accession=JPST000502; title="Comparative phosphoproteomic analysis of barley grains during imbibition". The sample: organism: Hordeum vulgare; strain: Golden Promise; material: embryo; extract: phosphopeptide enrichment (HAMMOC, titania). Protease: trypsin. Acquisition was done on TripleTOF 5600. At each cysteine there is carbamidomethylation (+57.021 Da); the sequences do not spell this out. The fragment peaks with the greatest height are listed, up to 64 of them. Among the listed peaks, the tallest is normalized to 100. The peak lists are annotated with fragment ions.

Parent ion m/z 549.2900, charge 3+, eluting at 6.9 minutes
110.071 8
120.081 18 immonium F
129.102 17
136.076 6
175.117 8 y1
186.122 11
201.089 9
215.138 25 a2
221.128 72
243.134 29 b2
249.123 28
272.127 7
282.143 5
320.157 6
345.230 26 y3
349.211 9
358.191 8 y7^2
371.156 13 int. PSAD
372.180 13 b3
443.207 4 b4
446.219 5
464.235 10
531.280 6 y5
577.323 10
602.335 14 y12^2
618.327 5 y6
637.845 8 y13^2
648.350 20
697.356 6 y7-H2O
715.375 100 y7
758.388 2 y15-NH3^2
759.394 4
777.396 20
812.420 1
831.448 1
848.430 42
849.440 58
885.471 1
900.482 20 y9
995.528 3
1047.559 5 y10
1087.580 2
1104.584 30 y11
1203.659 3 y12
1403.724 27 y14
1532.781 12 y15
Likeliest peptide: IEEAVGFGKPSADVAR (confidence 99%)
Molecular formula: C72H116N20O24
Share of listed intensity explained: 52%
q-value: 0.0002
Neutral mass: 1644.848 Da
Order not shown by the fragments: G8-K9, A12-D13, V14-A15
Probable second peptide in the scan: TFAEALDTTK, 2+, precursor 548.78. Ions: b2 (249.123), y3 (349.211), y4 (464.235), y5 (577.323), y7 (777.396)